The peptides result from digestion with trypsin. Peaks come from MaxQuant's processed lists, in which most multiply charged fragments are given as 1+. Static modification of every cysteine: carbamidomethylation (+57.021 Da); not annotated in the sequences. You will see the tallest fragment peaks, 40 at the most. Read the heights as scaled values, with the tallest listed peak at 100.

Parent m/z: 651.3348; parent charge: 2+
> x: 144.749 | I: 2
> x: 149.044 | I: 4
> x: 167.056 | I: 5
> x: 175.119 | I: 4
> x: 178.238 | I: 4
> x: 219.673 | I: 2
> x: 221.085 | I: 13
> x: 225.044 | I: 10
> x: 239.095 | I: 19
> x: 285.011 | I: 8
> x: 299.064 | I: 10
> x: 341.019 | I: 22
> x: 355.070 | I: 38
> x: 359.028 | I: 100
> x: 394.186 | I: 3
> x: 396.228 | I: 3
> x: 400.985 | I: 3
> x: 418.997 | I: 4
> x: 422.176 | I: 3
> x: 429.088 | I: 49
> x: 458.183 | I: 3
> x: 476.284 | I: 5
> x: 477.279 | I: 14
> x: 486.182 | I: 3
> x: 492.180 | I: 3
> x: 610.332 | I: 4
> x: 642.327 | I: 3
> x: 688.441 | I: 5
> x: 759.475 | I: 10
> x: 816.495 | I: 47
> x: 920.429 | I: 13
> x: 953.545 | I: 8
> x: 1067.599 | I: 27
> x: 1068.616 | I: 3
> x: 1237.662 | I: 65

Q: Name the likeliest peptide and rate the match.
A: SM[Oxidation]GGHGALVSTLR, high

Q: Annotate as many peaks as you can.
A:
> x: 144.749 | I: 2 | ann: n/a
> x: 149.044 | I: 4 | ann: n/a
> x: 167.056 | I: 5 | ann: n/a
> x: 175.119 | I: 4 | ann: y1
> x: 178.238 | I: 4 | ann: n/a
> x: 219.673 | I: 2 | ann: n/a
> x: 221.085 | I: 13 | ann: n/a
> x: 225.044 | I: 10 | ann: n/a
> x: 239.095 | I: 19 | ann: n/a
> x: 285.011 | I: 8 | ann: n/a
> x: 299.064 | I: 10 | ann: n/a
> x: 341.019 | I: 22 | ann: n/a
> x: 355.070 | I: 38 | ann: n/a
> x: 359.028 | I: 100 | ann: n/a
> x: 394.186 | I: 3 | ann: n/a
> x: 396.228 | I: 3 | ann: n/a
> x: 400.985 | I: 3 | ann: n/a
> x: 418.997 | I: 4 | ann: n/a
> x: 422.176 | I: 3 | ann: b5-CH4SO
> x: 429.088 | I: 49 | ann: n/a
> x: 458.183 | I: 3 | ann: a5
> x: 476.284 | I: 5 | ann: y4
> x: 477.279 | I: 14 | ann: y9^2
> x: 486.182 | I: 3 | ann: b5
> x: 492.180 | I: 3 | ann: n/a
> x: 610.332 | I: 4 | ann: n/a
> x: 642.327 | I: 3 | ann: prec-H2O^2
> x: 688.441 | I: 5 | ann: y6
> x: 759.475 | I: 10 | ann: y7
> x: 816.495 | I: 47 | ann: y8
> x: 920.429 | I: 13 | ann: n/a
> x: 953.545 | I: 8 | ann: y9
> x: 1067.599 | I: 27 | ann: y11
> x: 1068.616 | I: 3 | ann: n/a
> x: 1237.662 | I: 65 | ann: n/a

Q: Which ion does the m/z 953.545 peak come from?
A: The signal at m/z 953.545 corresponds to y9, namely the last 9 residues (HGALVSTLR), charge 1+.

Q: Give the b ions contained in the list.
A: b5.

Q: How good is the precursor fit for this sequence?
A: Error in ppm: -0.6 (calculated m/z 651.3352).

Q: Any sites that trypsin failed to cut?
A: Missed sites: 0.